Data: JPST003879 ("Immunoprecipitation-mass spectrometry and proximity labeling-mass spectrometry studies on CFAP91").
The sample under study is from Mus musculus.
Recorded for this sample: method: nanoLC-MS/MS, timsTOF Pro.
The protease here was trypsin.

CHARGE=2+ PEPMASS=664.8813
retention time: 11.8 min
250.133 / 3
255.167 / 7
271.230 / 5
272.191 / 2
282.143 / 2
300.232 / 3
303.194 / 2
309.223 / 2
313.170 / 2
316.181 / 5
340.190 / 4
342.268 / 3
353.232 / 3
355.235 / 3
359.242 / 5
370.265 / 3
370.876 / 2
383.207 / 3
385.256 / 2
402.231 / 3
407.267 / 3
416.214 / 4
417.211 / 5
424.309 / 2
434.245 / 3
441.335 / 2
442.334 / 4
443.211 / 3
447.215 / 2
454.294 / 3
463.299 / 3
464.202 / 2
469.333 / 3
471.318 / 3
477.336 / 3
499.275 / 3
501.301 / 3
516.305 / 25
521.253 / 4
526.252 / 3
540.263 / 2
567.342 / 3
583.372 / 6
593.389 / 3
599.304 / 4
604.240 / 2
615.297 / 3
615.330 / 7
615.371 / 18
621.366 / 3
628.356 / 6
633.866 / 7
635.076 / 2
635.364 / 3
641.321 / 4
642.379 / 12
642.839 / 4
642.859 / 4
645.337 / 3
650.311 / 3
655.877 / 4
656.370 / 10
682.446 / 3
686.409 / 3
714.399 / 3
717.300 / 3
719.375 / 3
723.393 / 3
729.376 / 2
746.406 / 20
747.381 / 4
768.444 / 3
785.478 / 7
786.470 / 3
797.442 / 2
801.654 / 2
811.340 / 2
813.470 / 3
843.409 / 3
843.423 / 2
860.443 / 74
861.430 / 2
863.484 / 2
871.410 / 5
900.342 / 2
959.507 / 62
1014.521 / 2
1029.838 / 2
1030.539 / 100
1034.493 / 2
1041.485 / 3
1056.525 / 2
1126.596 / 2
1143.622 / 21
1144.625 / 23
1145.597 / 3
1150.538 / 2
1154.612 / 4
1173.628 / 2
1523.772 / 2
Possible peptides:
* (+57.02)-KLAVNMVPFPR - 0.80
* K(+57.02)LAVNMVPFPR - 0.10
Observed mass: 1327.748 Da
Explained peaks, assuming the first:
499.275,y4-NH3
615.371,y5
655.877,parent-H2O^2
656.370,parent-NH3^2
714.399,b6
729.376,y6-NH3
746.406,y6
813.470,b7
843.423,y7-NH3
860.443,y7
959.507,y8
1030.539,y9
1126.596,y10-NH3
1143.622,y10
1144.625,y10 M+1